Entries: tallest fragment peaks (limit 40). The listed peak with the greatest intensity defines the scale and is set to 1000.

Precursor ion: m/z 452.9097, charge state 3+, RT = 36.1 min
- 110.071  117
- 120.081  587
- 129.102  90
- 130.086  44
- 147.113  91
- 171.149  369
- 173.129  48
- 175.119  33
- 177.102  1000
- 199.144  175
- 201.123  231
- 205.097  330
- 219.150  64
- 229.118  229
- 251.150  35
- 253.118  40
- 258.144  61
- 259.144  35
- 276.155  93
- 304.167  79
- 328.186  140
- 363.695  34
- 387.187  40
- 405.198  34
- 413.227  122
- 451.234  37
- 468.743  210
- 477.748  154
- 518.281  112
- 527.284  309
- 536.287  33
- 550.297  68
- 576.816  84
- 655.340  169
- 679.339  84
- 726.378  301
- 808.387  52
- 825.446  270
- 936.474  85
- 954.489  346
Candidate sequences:
- GFVVEVAHLEEK (0.99)
Modified residues: none
Formula: C62H97N15O19
Precursor error: -0.9 ppm
Cleavages seen: 10 of 11
Precursor neutral mass: 1355.707 Da
Termini: one end was not made by the enzyme
Explained peaks: imm H 110.07 | imm F 120.08 | y_1-H2O 129.10 | y_1-NH3 130.09 | y_1 147.11 | int VV-CO 171.15 | a_2 177.10 | int VV 199.14 | int VE-CO 201.12 | b_2 205.10 | int VE 229.12 | int HL 251.15 | y_2-H2O 258.14 | y_2 276.16 | b_3 304.17 | int VVE 328.19 | y_6(2+) 363.70 | y_3-H2O 387.19 | y_3 405.20 | y_7(2+) 413.23 | int AHLE 451.23 | y_8-H2O(2+) 468.74 | y_8(2+) 477.75 | y_4 518.28 | y_9(2+) 527.28 | y_10(2+) 576.82 | y_5 655.34 | y_6 726.38 | y_7 825.45 | y_8-H2O 936.47 | y_8 954.49

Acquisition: Experimental condition: run type: standard; material: synthetic tryptic peptide pool. Note that the data were acquired on Orbitrap Fusion ETD with HCD fragmentation. No biological sample was used; the peptides were synthesised.